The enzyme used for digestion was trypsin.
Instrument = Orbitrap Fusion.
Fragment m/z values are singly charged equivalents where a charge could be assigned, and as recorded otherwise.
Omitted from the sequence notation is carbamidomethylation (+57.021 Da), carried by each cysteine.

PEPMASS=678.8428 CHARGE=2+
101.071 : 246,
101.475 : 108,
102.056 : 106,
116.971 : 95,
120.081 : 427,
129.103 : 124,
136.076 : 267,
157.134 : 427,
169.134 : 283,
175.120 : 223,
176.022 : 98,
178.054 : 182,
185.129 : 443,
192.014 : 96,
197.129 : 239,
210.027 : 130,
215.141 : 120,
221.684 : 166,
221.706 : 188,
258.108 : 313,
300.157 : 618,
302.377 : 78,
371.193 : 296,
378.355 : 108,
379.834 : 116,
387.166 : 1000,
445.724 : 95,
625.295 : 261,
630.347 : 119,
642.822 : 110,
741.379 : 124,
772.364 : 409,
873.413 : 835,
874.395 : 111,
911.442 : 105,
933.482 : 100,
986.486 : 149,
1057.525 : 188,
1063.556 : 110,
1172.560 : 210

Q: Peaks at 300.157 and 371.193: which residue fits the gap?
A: Spacing 71.036 -> alanine (A), residue mass 71.037.

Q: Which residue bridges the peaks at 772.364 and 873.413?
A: The interval measures 101.049 and matches threonine (T), residue mass 101.048.

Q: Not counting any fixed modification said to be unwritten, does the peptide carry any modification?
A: Modifications to report: none.

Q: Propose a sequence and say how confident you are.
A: IADALTFFSSER (prob. 99%)

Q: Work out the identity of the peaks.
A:
ion	m/z
y1	175.12
y5	625.30
y6	772.36
y7	873.41
y9	1057.53
y10	1172.56
b2	185.13
b3	300.16
b4	371.19
a2	157.13
int(LT-H2O)	197.13
int(LT)	215.14
int(ADA)	258.11
imm E	102.06
imm F	120.08

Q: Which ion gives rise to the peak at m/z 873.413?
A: What appears at m/z 873.413 is y7, namely the last 7 residues (TFFSSER), charge 1+.